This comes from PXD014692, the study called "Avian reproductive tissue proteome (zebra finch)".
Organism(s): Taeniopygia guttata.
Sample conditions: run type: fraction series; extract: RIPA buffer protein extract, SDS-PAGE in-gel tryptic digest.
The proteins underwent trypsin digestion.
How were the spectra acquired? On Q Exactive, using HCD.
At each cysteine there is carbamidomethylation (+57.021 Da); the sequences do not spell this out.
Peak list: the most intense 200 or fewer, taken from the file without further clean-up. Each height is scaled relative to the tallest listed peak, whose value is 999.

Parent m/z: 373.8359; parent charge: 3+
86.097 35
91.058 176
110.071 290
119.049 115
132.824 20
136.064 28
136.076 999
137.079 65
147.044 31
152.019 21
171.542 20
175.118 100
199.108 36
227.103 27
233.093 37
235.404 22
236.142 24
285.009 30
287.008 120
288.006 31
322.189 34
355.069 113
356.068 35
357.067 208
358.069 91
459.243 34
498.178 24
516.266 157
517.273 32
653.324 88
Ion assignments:
- imm. H, 110.071
- imm. Y, 136.076
- imm. Y 13C, 137.079
- y1, 175.118
- y2, 322.189
- y3, 459.243
- y4, 516.266
- y4 13C, 517.273
- y5, 653.324
Potential peptides: {"YDSTHGHFR": "secure"}
Chemical formula: C49H66N16O15; Calculated monoisotopic mass: 1118.4894 Da; Mass error: -3.1 ppm; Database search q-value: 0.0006; Precursor neutral mass: 1118.486 Da; Order taken from the database: Y1-T4